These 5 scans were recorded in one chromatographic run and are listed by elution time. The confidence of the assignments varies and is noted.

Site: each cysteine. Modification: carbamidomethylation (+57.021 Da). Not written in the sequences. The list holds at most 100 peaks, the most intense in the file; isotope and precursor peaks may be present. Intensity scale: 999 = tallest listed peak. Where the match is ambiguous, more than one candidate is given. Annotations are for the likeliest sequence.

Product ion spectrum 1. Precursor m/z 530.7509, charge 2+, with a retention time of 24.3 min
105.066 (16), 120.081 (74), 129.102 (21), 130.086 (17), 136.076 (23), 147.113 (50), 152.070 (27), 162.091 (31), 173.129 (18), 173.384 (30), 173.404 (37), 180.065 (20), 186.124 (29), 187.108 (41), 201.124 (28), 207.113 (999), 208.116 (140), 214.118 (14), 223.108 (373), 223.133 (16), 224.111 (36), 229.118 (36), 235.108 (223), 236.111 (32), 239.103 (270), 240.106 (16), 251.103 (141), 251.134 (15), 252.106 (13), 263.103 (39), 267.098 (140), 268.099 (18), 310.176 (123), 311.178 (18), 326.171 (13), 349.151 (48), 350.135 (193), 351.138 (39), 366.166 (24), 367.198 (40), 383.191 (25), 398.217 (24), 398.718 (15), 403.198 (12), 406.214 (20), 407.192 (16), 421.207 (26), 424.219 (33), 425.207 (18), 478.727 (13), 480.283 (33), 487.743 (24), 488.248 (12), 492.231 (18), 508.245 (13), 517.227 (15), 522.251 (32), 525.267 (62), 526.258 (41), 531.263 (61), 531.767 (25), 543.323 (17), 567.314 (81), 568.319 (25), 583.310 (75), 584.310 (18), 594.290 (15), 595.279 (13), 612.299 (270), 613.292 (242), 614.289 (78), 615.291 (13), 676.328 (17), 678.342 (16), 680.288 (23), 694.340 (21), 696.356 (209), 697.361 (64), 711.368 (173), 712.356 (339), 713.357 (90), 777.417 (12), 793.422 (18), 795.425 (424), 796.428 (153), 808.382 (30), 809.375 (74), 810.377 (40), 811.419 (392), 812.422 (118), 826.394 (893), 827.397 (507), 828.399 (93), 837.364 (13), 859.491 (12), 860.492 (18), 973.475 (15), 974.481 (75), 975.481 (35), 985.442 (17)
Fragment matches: {"147.113": "y1", "310.176": "y2", "424.219": "y3", "525.267": "y4", "612.299": "y5", "711.368": "y6", "826.394": "y7", "235.108": "b2", "350.135": "b3", "129.102": "y1-18", "130.086": "y1-17", "407.192": "y3-17", "508.245": "y4-17", "594.290": "y5-18", "694.340": "y6-17", "808.382": "y7-18", "809.375": "y7-17", "478.727": "y8-17^2+", "207.113": "a2", "187.108": "int. VS", "263.103": "int. FN[Deamidated]", "120.081": "imm F", "136.076": "imm Y", "208.116": "a2 M+1", "236.111": "b2 M+1", "311.178": "y2 M+1", "351.138": "b3 M+1", "810.377": "y7-17 M+1", "827.397": "y7 M+1", "828.399": "y7 M+2"}
Plausible peptides:
* SFN[Deamidated]VSTNYK	almost certain
Chemical formula: C47H69N11O17

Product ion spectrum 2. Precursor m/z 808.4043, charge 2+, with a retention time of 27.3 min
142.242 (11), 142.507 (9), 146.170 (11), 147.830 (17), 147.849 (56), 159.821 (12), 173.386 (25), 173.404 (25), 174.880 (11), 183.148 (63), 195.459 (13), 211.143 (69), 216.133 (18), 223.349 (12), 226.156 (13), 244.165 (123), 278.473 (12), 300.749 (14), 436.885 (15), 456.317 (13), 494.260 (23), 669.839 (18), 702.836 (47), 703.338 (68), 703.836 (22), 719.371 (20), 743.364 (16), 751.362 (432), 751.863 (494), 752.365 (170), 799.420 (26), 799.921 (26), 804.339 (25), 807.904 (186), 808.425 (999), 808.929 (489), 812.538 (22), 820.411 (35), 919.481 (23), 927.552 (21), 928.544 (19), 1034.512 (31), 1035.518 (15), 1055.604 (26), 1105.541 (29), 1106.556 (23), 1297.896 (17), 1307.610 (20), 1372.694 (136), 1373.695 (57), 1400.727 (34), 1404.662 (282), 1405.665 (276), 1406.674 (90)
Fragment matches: {"719.371": "y7", "820.411": "y8", "919.481": "y9", "1034.512": "y10", "1105.541": "y11", "1307.610": "y13", "1404.662": "y14", "702.836": "y14^2+", "751.362": "y15^2+", "211.143": "b2", "183.148": "a2", "807.904": "parent^2+", "703.338": "y14^2+ M+1", "703.836": "y14^2+ M+2", "751.863": "y15^2+ M+1", "752.365": "y15^2+ M+2", "1035.518": "y10 M+1", "1405.665": "y14 M+1", "1406.674": "y14 M+2"}
Plausible peptides:
* LPPSDADVTTLSGGER selected as M+1	almost certain
Chemical formula: C67H111N19O27

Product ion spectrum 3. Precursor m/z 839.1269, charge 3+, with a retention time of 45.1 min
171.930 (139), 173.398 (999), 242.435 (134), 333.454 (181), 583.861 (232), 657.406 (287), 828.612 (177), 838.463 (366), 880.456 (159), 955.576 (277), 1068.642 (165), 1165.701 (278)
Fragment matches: {"657.406": "y6", "955.576": "y9", "1068.642": "y10", "1165.701": "y11", "880.456": "b17^2+"}
Plausible peptides:
* VTEHAGVDLSQVNPLAQVLAGLQR	about even

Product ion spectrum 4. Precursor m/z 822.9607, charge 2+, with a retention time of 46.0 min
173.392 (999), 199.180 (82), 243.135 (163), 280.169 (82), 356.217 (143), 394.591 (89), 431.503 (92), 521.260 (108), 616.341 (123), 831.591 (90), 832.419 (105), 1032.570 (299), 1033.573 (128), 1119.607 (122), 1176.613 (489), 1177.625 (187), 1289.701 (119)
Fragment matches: {"1032.570": "y9", "1119.607": "y10", "1176.613": "y11", "1289.701": "y12", "243.135": "b2", "356.217": "b3", "1033.573": "y9 M+1", "1177.625": "y11 M+1"}
Plausible peptides:
* LELIGSPIFCIVGAR	highly likely
Chemical formula: C75H125N19O20S

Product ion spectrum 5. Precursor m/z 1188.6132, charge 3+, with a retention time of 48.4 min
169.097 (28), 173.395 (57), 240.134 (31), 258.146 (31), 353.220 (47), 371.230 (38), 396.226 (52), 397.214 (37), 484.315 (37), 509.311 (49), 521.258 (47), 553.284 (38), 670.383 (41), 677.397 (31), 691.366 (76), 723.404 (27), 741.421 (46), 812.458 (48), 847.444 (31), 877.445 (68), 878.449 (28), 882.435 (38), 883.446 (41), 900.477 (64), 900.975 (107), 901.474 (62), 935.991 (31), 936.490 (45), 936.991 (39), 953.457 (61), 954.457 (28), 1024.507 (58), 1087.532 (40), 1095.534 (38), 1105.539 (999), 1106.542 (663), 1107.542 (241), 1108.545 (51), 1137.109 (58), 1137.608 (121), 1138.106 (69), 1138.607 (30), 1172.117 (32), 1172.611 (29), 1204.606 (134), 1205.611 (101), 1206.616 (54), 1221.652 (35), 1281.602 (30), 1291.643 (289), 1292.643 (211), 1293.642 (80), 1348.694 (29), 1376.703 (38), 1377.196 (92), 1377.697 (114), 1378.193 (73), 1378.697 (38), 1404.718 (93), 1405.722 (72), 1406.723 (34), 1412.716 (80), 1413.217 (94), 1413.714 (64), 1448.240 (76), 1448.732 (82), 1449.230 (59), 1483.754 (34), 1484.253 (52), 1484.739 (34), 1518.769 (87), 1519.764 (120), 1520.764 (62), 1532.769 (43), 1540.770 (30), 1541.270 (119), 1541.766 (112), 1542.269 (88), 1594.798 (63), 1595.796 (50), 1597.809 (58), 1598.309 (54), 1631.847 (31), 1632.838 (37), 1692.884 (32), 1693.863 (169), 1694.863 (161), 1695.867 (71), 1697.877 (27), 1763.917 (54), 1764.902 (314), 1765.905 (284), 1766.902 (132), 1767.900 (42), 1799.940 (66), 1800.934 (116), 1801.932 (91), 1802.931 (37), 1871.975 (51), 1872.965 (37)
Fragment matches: {"521.258": "y5", "691.366": "y7", "877.445": "y8", "1105.539": "y10", "1204.606": "y11", "1291.643": "y12", "1404.718": "y13", "1518.769": "y14", "1631.847": "y15", "1799.940": "y17", "900.477": "y17^2+", "935.991": "y18^2+", "1376.703": "y27^2+", "1540.770": "y31^2+", "258.146": "b3", "371.230": "b4", "484.315": "b5", "670.383": "b7", "741.421": "b8", "812.458": "b9", "1594.798": "b17", "1693.863": "b18", "847.444": "b18^2+", "1764.902": "b19", "1137.109": "b24^2+", "1087.532": "y10-18", "240.134": "b3-18", "353.220": "b4-18", "723.404": "b8-18", "1024.507": "b12-17", "1172.117": "b25-17^2+", "1221.652": "b26-17^2+", "169.097": "int. AP", "396.226": "int. PALN", "509.311": "int. PALNL", "878.449": "y8 M+1", "900.975": "y17^2+ M+1", "901.474": "y17^2+ M+2", "936.490": "y18^2+ M+1", "936.991": "y18^2+ M+2", "1106.542": "y10 M+1", "1107.542": "y10 M+2", "1108.545": "y10 M+3", "1137.608": "b24^2+ M+1", "1138.106": "b24^2+ M+2", "1138.607": "b24^2+ M+3", "1172.611": "b25-17^2+ M+1", "1205.611": "y11 M+1", "1206.616": "y11 M+2", "1292.643": "y12 M+1", "1293.642": "y12 M+2", "1377.196": "y27^2+ M+1", "1377.697": "y27^2+ M+2", "1378.193": "y27^2+ M+3", "1405.722": "y13 M+1", "1406.723": "y13 M+2", "1519.764": "y14 M+1", "1520.764": "y14 M+2", "1595.796": "b17 M+1", "1632.838": "y15 M+1", "1694.863": "b18 M+1", "1695.867": "b18 M+2", "1765.905": "b19 M+1", "1766.902": "b19 M+2", "1767.900": "b19 M+3", "1800.934": "y17 M+1", "1801.932": "y17 M+2", "1802.931": "y17 M+3"}
Plausible peptides:
* AVSLLN[Deamidated]AAAGN[Deamidated]GIAHTMVAPALNLSVPMWGLSGTEK	about even

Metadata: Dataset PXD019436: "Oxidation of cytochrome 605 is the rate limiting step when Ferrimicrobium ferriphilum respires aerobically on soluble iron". The sample derives from Ferrimicrobium acidiphilum DSM 19497. Experimental condition: run type: fraction series; strain: DSM 19497; material: cells; fraction: basic reverse phase fraction 06. Peptides were generated by digestion with trypsin. Instrument: Orbitrap Fusion; fragmentation: HCD.